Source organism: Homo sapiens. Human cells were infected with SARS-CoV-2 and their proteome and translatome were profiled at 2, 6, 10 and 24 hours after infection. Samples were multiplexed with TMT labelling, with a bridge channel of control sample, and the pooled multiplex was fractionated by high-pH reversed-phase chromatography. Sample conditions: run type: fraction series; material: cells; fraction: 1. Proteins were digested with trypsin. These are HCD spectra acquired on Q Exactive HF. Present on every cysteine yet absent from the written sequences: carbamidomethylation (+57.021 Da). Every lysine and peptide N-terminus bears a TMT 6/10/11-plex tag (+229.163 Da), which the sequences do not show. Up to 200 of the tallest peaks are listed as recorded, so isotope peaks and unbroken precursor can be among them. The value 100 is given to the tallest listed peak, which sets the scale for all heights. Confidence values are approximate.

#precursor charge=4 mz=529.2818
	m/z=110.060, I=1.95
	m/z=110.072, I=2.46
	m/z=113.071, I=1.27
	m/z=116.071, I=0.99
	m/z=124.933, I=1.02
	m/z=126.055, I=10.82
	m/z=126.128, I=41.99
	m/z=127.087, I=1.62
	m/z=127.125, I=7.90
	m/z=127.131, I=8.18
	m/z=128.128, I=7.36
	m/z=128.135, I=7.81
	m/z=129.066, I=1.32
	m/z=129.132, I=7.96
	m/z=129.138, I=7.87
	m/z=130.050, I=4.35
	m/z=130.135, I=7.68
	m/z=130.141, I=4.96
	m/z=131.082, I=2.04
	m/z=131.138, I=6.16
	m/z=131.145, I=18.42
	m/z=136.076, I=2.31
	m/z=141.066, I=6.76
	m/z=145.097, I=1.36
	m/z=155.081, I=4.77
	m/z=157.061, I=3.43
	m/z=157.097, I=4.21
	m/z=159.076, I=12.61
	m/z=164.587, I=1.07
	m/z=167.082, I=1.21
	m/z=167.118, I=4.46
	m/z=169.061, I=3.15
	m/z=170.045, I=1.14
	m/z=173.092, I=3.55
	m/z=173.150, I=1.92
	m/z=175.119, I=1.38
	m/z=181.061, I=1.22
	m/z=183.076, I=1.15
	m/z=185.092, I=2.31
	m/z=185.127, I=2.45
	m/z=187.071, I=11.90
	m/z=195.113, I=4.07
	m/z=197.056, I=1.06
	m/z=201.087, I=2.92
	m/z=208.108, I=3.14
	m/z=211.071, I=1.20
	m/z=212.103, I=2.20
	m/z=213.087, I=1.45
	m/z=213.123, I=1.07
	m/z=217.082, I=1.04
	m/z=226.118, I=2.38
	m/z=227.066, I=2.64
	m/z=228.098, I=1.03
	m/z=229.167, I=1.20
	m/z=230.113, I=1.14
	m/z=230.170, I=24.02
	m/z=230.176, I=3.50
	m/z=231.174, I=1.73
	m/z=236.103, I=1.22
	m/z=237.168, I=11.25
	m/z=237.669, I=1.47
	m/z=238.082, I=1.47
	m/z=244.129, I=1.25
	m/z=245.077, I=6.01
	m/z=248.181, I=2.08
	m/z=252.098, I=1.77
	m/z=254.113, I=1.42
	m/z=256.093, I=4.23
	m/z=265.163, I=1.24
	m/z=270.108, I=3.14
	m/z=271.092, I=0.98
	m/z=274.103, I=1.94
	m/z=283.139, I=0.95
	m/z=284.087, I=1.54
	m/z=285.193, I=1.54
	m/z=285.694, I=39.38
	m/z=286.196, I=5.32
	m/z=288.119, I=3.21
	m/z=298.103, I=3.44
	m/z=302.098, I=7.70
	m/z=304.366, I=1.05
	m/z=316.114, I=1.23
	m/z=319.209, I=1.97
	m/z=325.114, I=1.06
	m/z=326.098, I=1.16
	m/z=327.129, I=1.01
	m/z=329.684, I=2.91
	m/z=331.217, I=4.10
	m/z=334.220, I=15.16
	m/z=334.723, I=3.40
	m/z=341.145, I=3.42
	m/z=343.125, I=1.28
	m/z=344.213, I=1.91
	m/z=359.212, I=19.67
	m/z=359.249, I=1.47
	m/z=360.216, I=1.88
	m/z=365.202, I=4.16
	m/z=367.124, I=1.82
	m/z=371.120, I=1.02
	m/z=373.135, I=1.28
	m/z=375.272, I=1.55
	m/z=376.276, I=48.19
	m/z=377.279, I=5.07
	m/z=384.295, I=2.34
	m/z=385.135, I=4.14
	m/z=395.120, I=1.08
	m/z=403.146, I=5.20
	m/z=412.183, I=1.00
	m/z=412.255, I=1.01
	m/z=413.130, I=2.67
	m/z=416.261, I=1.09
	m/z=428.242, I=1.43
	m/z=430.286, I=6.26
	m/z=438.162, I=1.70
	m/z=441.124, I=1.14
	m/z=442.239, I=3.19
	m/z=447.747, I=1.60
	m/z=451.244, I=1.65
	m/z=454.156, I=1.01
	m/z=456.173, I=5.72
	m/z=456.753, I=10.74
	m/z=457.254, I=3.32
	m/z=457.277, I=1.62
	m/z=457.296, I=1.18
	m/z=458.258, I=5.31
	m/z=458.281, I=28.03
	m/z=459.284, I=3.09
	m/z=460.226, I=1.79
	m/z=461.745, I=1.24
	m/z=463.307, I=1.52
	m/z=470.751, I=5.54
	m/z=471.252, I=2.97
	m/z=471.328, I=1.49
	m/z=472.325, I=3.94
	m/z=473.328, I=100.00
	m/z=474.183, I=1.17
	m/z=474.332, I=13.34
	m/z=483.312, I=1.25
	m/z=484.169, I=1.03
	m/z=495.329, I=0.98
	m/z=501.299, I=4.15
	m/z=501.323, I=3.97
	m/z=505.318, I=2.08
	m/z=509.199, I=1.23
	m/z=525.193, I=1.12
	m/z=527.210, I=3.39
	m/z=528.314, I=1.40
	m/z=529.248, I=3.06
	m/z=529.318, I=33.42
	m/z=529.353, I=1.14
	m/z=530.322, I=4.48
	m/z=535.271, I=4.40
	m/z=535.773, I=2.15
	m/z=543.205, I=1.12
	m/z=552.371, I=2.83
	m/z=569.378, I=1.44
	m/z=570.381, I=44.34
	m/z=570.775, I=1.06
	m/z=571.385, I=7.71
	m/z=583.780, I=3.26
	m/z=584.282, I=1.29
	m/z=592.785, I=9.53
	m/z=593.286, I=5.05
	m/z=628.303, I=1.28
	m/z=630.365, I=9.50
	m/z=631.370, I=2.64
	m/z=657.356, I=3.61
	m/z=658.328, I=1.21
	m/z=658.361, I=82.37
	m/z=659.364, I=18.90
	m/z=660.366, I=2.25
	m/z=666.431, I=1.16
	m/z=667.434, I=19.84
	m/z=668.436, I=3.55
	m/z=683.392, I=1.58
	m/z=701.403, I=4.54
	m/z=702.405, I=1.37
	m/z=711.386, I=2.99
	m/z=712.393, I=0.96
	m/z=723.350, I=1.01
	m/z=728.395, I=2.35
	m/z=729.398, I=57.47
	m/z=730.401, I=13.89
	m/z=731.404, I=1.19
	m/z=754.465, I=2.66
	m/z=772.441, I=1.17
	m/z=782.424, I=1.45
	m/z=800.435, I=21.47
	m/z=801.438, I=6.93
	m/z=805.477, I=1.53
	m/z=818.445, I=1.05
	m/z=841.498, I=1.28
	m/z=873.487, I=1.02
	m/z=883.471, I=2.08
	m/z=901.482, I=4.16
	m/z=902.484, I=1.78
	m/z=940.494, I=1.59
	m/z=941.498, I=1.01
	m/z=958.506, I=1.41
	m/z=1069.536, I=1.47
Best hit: EVAEAATGEDASSPPPK [0.99]
Formula: C85[13C]8H150N20[15N]2O33 | Calculated mass: 2113.0945 Da | Intensity explained: 77% | Backbone bonds with an ion: 13 of 16 | Measured neutral mass: 2113.098 Da
Fragment annotation: 376.28: y(1) +K, 473.33: y(2) +P, 237.17: y(2)^2+, 570.38: y(3) +P, 285.69: y(3)^2+, 667.43: y(4) +P, 334.22: y(4)^2+, 754.47: y(5) +S, 841.50: y(6) +S, 359.21: b(1) +E, 458.28: b(2) +V, 658.36: b(4) +AE, 729.40: b(5) +A, 800.44: b(6) +A, 901.48: b(7) +T, 958.51: b(8) +G, 359.25: y(1)-17, 552.37: y(3)-18, 711.39: b(5)-18, 782.42: b(6)-18, 883.47: b(7)-18, 940.49: b(8)-18, 1069.54: b(9)-18, 331.22: a(1), 430.29: a(2), 501.32: a(3), 630.37: a(4), 701.40: a(5), 772.44: a(6), 873.49: a(7), 131.08: int. TG-28, 141.07: int. TG-18, 145.10: int. AT-28, 155.08: int. AT-18, 157.10: int. SP-28, 159.08: int. TG, 167.08: int. SP-18, 167.12: int. PP-28, 169.06: int. GE-18, 173.09: int. AT, 183.08: int. AE-18, 185.09: int. SP, 187.07: int. GE, 195.11: int. PP, 201.09: int. AE, 212.10: int. ATG-18, 217.08: int. ED-28, 226.12: int. AAT-18, 227.07: int. ED-18, 230.11: int. ATG, 244.13: int. AAT, 245.08: int. ED, 256.09: int. DAS-18, 270.11: int. TGE-18, 274.10: int. DAS, 284.09: int. GED-18, 288.12: int. TGE, 298.10: int. EDA-18, 302.10: int. GED, 316.11: int. EDA, 373.14: int. GEDA, 403.15: int. TGED, 230.17: intact tag, 126.13: tag reporter, 127.13: tag reporter, 127.13: tag reporter, 128.13: tag reporter, 128.14: tag reporter, 129.13: tag reporter, 129.14: tag reporter, 130.14: tag reporter, 130.14: tag reporter, 131.14: tag reporter, 131.15: tag reporter, 231.17: intact tag M+1, 237.67: y(2)^2+ M+1, 286.20: y(3)^2+ M+1, 334.72: y(4)^2+ M+1, 360.22: b(1) M+1, 377.28: y(1) M+1, 459.28: b(2) M+1, 474.33: y(2) M+1, 571.39: y(3) M+1, 631.37: a(4) M+1, 659.36: b(4) M+1, 660.37: b(4) M+2, 668.44: y(4) M+1, 702.41: a(5) M+1, 712.39: b(5)-18 M+1, 730.40: b(5) M+1, 731.40: b(5) M+2, 801.44: b(6) M+1, 902.48: b(7) M+1, 941.50: b(8)-18 M+1